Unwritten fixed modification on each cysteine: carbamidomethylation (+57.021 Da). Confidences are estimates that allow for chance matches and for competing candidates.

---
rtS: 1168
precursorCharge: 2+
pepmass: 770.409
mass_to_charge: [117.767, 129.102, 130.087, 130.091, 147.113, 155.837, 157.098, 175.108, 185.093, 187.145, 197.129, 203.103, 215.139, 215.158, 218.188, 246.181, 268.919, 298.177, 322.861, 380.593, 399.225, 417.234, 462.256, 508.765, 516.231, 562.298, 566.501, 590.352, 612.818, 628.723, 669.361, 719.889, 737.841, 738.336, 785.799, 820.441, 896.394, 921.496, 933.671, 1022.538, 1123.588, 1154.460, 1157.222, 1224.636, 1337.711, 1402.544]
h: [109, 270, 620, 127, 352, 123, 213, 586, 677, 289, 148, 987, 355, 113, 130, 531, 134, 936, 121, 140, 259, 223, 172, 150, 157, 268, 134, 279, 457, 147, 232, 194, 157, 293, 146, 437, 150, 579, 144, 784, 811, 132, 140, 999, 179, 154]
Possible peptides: {"TTITTTTTEKSEVK": "99%"}
Elemental formula: C64H114N16O27
Theoretical neutral mass: 1538.8039 Da
Bond coverage: 11 of 13
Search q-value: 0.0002
Protein: Epiplakin 1 (EPPK1, A0A671YTV5)
Taxon: Sparus aurata
Observed mass: 1538.803 Da
Annotated peaks: 129.102 y1-H2O | 130.087 y1-NH3 | 147.113 y1 | 175.108 a2 | 185.093 b2-H2O | 187.145 int(TI-CO) | 197.129 int(TI-H2O) | 203.103 b2 | 215.139 int(TI) | 246.181 y2 | 298.177 b3-H2O | 399.225 b4-H2O | 417.234 b4 | 462.256 y4 | 562.298 y10^2 | 590.352 y5 | 612.818 y11^2 | 669.361 y12^2 | 719.889 y13^2 | 820.441 y7 | 921.496 y8 | 1022.538 y9 | 1123.588 y10 | 1224.636 y11 | 1337.711 y12

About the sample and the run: The sample was prepared from Sparus aurata. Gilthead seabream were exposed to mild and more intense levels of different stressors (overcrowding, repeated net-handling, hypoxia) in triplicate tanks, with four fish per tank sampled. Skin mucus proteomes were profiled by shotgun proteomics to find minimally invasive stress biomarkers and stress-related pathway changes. Sample conditions: material: skin mucus; treatment: hypoxia. Proteins were proteolysed with trypsin. The measurements were made on Q Exactive.